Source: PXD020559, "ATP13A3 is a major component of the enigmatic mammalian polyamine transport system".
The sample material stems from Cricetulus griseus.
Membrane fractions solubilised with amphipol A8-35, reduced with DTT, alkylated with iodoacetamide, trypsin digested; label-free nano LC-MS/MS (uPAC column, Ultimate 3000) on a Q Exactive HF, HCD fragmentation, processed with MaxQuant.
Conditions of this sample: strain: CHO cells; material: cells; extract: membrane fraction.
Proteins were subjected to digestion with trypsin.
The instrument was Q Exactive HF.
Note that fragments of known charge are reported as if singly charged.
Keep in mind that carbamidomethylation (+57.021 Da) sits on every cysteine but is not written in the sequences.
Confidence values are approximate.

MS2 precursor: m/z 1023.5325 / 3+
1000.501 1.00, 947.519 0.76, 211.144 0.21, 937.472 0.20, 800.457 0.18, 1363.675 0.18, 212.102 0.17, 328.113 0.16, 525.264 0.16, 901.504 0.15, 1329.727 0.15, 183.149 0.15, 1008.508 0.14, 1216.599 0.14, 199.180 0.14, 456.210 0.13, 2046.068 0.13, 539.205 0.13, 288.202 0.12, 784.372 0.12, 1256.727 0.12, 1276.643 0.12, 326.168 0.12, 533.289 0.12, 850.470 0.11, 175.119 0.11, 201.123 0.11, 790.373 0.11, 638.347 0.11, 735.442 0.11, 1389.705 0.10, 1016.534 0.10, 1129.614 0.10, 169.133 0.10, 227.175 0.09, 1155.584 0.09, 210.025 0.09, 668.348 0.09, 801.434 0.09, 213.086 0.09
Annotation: 735.442 (y6), 850.470 (y7 +D), 947.519 (y8 +P), 1256.727 (y11 +PLV), 1363.675 (y24-NH3^2)
Candidate peptides:
#1 VLLSICSLLCDPNPDDPLVPDIAQIYK [60%]